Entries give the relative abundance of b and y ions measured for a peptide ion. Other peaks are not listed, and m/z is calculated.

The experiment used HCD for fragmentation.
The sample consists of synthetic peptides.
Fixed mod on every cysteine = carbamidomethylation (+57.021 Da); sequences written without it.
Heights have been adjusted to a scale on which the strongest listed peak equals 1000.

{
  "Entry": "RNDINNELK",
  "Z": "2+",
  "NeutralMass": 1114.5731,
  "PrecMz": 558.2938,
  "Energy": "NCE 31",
  "mzs": [147.113,250.135,260.197,271.151,307.156,364.178,386.178,389.239,428.699,499.262,503.282,613.305,617.325,727.348,730.409,845.436,856.391,959.479,969.475],
  "intensities": [354,7,416,26,7,108,222,27,128,124,26,222,20,364,90,8,1000,28,380],
  "ion": ["y(1)","b(4) 2+","y(2)","b(2)","b(5) 2+","b(6) 2+","b(3)","y(3)","b(7) 2+","b(4)","y(4)","b(5)","y(5)","b(6)","y(6)","y(7)","b(7)","y(8)","b(8)"]
}

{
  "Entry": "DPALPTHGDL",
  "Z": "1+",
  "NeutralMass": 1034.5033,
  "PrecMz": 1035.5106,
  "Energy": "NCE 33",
  "mzs": [132.102,213.087,284.124,397.208,441.209,494.261,542.257,595.309,639.310,732.367,752.394,789.389,823.431,904.416,920.484],
  "intensities": [8,73,343,101,523,24,92,26,1000,44,175,60,36,40,342],
  "ion": ["y(1)","b(2)","b(3)","b(4)","y(4)","b(5)","y(5)","b(6)","y(6)","b(7)","y(7)","b(8)","y(8)","b(9)","y(9)"]
}

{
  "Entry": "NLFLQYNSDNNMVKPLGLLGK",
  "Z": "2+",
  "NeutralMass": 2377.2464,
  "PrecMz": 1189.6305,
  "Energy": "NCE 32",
  "mzs": [147.113,204.134,228.134,317.218,375.203,430.302,487.324,488.287,600.408,616.345,697.461,779.409,800.430,825.556,881.961,924.624,945.991,946.472,980.484,1002.533,1055.665,1076.067,1095.510,1132.609,1169.708,1209.553,1283.750,1323.596,1398.777,1454.637,1485.809,1553.705,1599.852,1762.916,1890.974,1891.937],
  "intensities": [36,166,438,216,989,55,193,179,39,93,1000,93,30,410,53,115,55,68,16,72,81,64,20,19,44,15,121,22,66,33,122,18,210,176,61,63],
  "ion": ["y(1)","y(2)","b(2)","y(3)","b(3)","y(4)","y(5)","b(4)","y(6)","b(5)","y(7)","b(6)","y(15) 2+","y(8)","y(16) 2+","y(9)","y(17) 2+","b(16) 2+","b(8)","y(18) 2+","y(10)","y(19) 2+","b(9)","y(20) 2+","y(11)","b(10)","y(12)","b(11)","y(13)","b(12)","y(14)","b(13)","y(15)","y(16)","y(17)","b(16)"]
}

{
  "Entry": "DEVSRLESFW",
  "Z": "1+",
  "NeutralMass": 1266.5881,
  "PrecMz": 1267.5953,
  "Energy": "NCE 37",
  "mzs": [205.097,245.077,344.145,352.166,431.177,587.278,829.405,837.425,916.437,924.457,1023.526,1063.505,1152.568],
  "intensities": [88,1000,372,97,132,365,172,95,68,54,185,110,408],
  "ion": ["y(1)","b(2)","b(3)","y(2)","b(4)","b(5)","b(7)","y(6)","b(8)","y(7)","y(8)","b(9)","y(9)"]
}

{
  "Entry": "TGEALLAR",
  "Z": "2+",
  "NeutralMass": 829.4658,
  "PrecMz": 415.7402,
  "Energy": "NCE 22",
  "mzs": [159.076,175.119,236.666,246.156,288.119,336.706,359.156,359.240,472.240,472.324,543.361,585.324,672.404,729.425],
  "intensities": [630,144,34,301,476,46,307,557,165,637,1000,53,636,456],
  "ion": ["b(2)","y(1)","y(4) 2+","y(2)","b(3)","y(6) 2+","b(4)","y(3)","b(5)","y(4)","y(5)","b(6)","y(6)","y(7)"]
}

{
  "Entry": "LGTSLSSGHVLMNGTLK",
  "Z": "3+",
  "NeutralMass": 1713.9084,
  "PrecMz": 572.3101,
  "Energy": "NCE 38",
  "mzs": [147.113,171.113,260.197,272.160,359.193,361.245,418.266,506.784,532.309,578.811,622.327,663.349,722.385,776.433,875.502,1012.561,1069.582,1156.614,1243.646],
  "intensities": [1000,502,418,76,44,196,200,172,213,129,360,452,90,930,685,85,199,64,169],
  "ion": ["y(1)","b(2)","y(2)","b(3)","b(4)","y(3)","y(4)","y(9) 2+","y(5)","y(11) 2+","y(12) 2+","y(6)","y(14) 2+","y(7)","y(8)","y(9)","y(10)","y(11)","y(12)"]
}

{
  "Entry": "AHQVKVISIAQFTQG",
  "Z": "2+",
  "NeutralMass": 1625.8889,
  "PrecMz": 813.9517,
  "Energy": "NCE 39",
  "mzs": [204.098,209.103,305.146,337.162,436.230,524.319,564.325,663.394,776.478,863.510,1047.631],
  "intensities": [206,950,130,1000,452,98,149,293,171,83,77],
  "ion": ["y(2)","b(2)","y(3)","b(3)","b(4)","b(10) 2+","b(5)","b(6)","b(7)","b(8)","b(10)"]
}

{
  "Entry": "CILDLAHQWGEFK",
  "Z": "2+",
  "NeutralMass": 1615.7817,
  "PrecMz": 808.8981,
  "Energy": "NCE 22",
  "mzs": [294.181,387.206,502.233,666.325,672.341,931.442,951.472,1002.479,1115.563,1230.590],
  "intensities": [417,327,365,327,447,1000,369,473,375,426],
  "ion": ["y(2)","b(3)","b(4)","y(5)","y(11) 2+","y(7)","b(8)","y(8)","y(9)","y(10)"]
}

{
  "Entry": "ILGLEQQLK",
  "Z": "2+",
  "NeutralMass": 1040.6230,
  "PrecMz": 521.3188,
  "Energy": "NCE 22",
  "mzs": [147.113,227.175,260.197,284.197,323.182,379.724,388.255,397.281,408.235,464.777,516.314,526.324,645.357,654.382,758.441,782.441,815.462,895.525,928.546],
  "intensities": [52,724,20,117,2,6,18,50,42,250,59,21,158,6,43,10,1000,19,110],
  "ion": ["y(1)","b(2)","y(2)","b(3)","y(5) 2+","y(6) 2+","y(3)","b(4)","y(7) 2+","y(8) 2+","y(4)","b(5)","y(5)","b(6)","y(6)","b(7)","y(7)","b(8)","y(8)"]
}

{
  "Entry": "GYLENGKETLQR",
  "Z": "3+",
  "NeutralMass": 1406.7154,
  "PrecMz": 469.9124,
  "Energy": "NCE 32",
  "mzs": [175.119,221.092,303.178,334.176,387.727,473.259,517.309,537.781,594.323,646.352,675.854,774.447,831.468,945.511,1074.554],
  "intensities": [181,251,140,31,72,575,386,450,1000,732,11,136,292,308,37],
  "ion": ["y(1)","b(2)","y(2)","b(3)","y(6) 2+","y(8) 2+","y(4)","y(9) 2+","y(10) 2+","y(5)","y(11) 2+","y(6)","y(7)","y(8)","y(9)"]
}

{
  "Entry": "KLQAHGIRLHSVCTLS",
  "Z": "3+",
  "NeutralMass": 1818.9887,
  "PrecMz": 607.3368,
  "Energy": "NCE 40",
  "mzs": [106.050,110.071,219.134,242.186,318.185,370.245,441.282,452.777,577.849,578.341,621.365,670.899,748.446,750.914,801.438,846.454,904.548],
  "intensities": [445,750,242,113,48,114,151,86,721,541,1000,622,78,216,103,91,83],
  "ion": ["y(1)","imm. H","y(2)","b(2)","b(6) 2+","b(3)","b(4)","b(8) 2+","b(10) 2+","b(5)","b(11) 2+","b(12) 2+","b(7)","b(13) 2+","b(14) 2+","y(15) 2+","b(8)"]
}